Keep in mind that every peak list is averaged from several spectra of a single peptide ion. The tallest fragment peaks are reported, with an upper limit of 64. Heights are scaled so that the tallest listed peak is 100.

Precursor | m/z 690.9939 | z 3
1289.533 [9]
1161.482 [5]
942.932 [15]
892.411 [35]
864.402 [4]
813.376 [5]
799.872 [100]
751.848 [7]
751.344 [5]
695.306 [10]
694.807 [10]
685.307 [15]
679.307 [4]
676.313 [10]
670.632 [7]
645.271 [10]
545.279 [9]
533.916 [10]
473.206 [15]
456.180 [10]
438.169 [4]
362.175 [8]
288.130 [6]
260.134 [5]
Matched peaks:
* 799.872 = y(13)²⁺
* 892.411 = y(15)²⁺
* 473.206 = b(4)
* 685.307 = precursor-NH3³⁺
* 942.932 = y(16)²⁺
* 676.313 = y(5)
* 695.306 = y(11)²⁺+i
* 456.180 = b(4)-NH3
* 645.271 = y(10)²⁺
* 694.807 = y(11)²⁺
* 1289.533 = y(10)
* 545.279 = y(4)
* 751.848 = y(12)²⁺+i
* 288.130 = b(2)
* 260.134 = a(2)
* 1161.482 = y(9)
* 751.344 = y(12)²⁺
* 813.376 = y(6)
Likeliest peptide: WTGQPLVQC[Carbamidomethyl]TSHMC[Carbamidomethyl]PIR
How sure: firm, 99%
Modifications: carbamidomethylation on C9 and carbamidomethylation on C14; Explained intensity: 89%; Order not shown by the fragments: G3-Q4, C9-S11, C14-R17

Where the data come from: The sample is from Zea mays. Fragmentation by CID.